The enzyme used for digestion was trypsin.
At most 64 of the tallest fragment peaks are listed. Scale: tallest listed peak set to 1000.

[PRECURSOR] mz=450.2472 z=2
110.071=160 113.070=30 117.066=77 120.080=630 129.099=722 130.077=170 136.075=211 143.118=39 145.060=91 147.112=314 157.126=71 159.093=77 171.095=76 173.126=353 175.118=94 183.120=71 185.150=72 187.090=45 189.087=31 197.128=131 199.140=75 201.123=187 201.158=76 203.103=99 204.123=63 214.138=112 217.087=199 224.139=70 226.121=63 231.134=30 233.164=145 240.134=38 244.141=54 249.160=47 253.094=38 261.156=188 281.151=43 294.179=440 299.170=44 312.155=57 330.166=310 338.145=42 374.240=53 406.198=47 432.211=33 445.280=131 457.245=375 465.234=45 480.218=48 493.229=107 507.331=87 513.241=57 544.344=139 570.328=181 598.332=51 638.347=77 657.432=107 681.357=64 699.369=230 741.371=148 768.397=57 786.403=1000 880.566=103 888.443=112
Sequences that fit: {"ISELYFK": "50%", "ISEIYFK": "50%"}
Observed mass: 898.480 Da
Peak labels (top candidate): y6+ = 786.403, F immonium = 120.080, y2+ = 294.179, y3+ = 457.245, a2+ = 173.126, y1+ = 147.112, b3+ = 330.166, y5+ = 699.369, Y immonium = 136.075, b2+ = 201.123, y4+ = 570.328, int(SELY) = 493.229, y5-H2O+ = 681.357, b3-H2O+ = 312.155, y6-H2O+ = 768.397, int(ELY) = 406.198
Looks chimeric with: QLIVAINK, 2+, precursor 449.79. Ions: y2+ = 261.156, y3+ = 374.240, y4+ = 445.280, y5+ = 544.344, y6+ = 657.432